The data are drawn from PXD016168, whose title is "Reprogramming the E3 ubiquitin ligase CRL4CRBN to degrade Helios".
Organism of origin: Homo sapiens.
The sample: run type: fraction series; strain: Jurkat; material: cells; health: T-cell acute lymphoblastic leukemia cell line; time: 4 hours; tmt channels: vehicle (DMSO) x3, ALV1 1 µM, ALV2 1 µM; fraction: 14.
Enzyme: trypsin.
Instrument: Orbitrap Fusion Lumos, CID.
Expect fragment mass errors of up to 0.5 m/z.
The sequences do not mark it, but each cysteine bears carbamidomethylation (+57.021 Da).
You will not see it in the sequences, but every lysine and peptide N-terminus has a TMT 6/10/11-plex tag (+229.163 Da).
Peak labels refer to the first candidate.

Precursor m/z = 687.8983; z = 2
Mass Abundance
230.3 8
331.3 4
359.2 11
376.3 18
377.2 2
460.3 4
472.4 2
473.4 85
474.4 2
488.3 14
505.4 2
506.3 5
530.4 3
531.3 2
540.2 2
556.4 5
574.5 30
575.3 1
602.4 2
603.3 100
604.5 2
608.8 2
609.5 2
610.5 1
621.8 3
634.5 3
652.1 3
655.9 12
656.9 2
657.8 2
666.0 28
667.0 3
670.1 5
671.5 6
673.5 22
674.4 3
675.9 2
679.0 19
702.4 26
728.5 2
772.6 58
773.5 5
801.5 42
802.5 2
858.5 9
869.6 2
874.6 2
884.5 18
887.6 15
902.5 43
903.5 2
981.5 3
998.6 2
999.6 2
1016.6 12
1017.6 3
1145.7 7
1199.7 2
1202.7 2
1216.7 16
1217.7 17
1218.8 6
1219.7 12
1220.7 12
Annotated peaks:
376.3  y1+
473.4  y2+
574.5  y3+
673.5  y4+
772.6  y5+
887.6  y6+
1016.6  y7+
359.2  b1+
488.3  b2+
603.3  b3+
702.4  b4+
801.5  b5+
902.5  b6+
556.4  y3-H2O+
869.6  y6-H2O+
998.6  y7-H2O+
884.5  b6-H2O+
331.3  a1+
460.3  a2+
874.6  a6+
679.0  p-H2O++
377.2  y1+ isotope
474.4  y2+ isotope
604.5  b3+ isotope
674.4  y4+ isotope
802.5  b5+ isotope
903.5  b6+ isotope
1017.6  y7+ isotope
Best candidate: EEDVVTPK
Confidence: 99%
Other possibilities: none
Formula: C55[13C]8H105N11[15N]2O20
Calculated mass: 1373.7808 Da
Precursor error: +0.9 ppm
Matched intensity: 74%
Cleavages seen: 7 of 7
Source protein: Mediator of DNA damage checkpoint protein 1 (MDC1, Q14676)
Observed mass: 1373.782 Da
Order taken from the database: none